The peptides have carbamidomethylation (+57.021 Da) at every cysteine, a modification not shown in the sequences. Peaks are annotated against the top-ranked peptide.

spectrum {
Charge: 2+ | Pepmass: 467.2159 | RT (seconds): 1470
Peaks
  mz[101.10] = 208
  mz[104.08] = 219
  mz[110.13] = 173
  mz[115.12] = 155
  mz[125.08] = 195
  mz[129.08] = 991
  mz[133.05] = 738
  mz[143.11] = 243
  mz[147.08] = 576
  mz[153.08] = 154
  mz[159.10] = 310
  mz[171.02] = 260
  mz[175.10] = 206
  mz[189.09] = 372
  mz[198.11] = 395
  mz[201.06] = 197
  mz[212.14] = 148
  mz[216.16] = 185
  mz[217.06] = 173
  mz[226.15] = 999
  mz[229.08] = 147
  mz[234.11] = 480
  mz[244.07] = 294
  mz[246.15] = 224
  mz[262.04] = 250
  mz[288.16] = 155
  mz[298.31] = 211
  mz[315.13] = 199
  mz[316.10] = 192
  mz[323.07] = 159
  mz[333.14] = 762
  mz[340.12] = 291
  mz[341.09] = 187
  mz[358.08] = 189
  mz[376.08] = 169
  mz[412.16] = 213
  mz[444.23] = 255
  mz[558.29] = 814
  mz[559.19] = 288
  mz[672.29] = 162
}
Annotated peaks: 147.08: y1 +K, 333.14: y2 +W, 558.29: y4 +PQ, 672.29: y5 +N, 262.04: b2 +CT, 376.08: b3 +N, 129.08: y1-18, 315.13: y2-18, 444.23: y3-17, 244.07: b2-18, 358.08: b3-18, 133.05: a1, 234.11: a2, 159.10: imm W, 559.19: y4 M+1
ID: CTNPQWK
Confidence: 95%
Mods: only the fixed ones; Formula: C40H60N12O12S; Mass error: -0.2 ppm; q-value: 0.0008; From protein: Phosphoenolpyruvate carboxykinase (ATP) (pckA, Q8X733); Position in protein: 175-181; Taxon: Escherichia coli; Precursor neutral mass: 932.417 Da

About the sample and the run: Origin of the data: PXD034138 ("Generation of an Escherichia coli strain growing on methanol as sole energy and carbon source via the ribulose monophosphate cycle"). The sample is from Escherichia coli. Sample details: material: cells. Cleavage enzyme: trypsin. MS/MS acquired on Orbitrap Fusion Lumos. Low-resolution MS/MS; allow 0.5 m/z on fragment masses.